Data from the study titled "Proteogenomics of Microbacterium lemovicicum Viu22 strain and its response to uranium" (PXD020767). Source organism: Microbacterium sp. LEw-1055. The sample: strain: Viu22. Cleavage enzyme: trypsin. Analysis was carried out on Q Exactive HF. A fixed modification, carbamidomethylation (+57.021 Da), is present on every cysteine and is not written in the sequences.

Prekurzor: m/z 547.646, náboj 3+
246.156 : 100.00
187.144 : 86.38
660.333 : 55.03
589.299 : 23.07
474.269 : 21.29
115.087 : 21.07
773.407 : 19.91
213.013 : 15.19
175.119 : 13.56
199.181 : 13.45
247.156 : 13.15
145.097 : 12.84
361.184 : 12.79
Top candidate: AAVLSEALLLADLDAR
P(correct): 90%
Modified residues: none
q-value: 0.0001
Precursor neutral mass: 1639.916 Da
Order not shown by the fragments: A1-L9
Peak labels: a2 115.09; y1 175.12; y2 246.16; y3 361.18; y4 474.27; y5 589.30; y6 660.33; y7 773.41